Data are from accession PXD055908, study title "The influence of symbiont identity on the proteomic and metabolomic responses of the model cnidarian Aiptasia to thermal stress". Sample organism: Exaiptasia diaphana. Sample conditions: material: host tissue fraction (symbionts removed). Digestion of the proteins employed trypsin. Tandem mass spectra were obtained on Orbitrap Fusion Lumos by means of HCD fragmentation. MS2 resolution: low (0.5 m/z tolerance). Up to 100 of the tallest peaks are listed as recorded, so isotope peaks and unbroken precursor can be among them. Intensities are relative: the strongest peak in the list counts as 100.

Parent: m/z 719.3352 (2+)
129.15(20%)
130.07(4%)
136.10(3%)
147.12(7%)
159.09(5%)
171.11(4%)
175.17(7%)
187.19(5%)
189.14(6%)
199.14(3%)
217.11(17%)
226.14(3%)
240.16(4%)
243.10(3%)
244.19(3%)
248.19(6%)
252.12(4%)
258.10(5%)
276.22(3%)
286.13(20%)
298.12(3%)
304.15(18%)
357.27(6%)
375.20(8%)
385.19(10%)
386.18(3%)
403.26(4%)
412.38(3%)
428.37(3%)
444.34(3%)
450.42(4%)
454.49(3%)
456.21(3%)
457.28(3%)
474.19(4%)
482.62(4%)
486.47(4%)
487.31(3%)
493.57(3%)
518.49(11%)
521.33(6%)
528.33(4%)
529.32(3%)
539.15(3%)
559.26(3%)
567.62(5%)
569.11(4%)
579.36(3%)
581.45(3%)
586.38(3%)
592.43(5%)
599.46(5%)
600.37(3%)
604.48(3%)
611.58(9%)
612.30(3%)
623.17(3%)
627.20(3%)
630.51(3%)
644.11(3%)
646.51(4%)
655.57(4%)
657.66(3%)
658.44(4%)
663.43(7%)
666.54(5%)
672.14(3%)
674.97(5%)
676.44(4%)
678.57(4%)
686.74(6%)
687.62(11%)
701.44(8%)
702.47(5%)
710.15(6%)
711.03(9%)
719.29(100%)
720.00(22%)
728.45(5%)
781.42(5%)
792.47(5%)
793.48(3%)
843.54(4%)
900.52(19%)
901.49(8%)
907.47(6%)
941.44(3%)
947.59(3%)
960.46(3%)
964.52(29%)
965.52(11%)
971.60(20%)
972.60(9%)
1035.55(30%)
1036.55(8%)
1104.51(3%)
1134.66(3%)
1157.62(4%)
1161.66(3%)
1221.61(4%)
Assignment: SESVAGDEAAAM(ox)KR
Estimated confidence: almost certain, 99%
Molecular formula: C56H96N18O24S
Intensity explained: 35%
Backbone bonds with an ion: 11 of 13
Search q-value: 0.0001
Annotation: 175.17 is y1 | 450.42 is y3 | 521.33 is y4 | 592.43 is y5 | 663.43 is y6 | 792.47 is y7 | 907.47 is y8 | 454.49 is y8 2+ | 964.52 is y9 | 1035.55 is y10 | 518.49 is y10 2+ | 1134.66 is y11 | 1221.61 is y12 | 611.58 is y12 2+ | 217.11 is b2 | 304.15 is b3 | 403.26 is b4 | 474.19 is b5 | 199.14 is b2-H2O | 286.13 is b3-H2O | 385.19 is b4-H2O | 456.21 is b5-H2O | 189.14 is a2 | 276.22 is a3 | 375.20 is a4 | 386.18 is b4-H2O isotope | 793.48 is y7 isotope | 965.52 is y9 isotope | 1036.55 is y10 isotope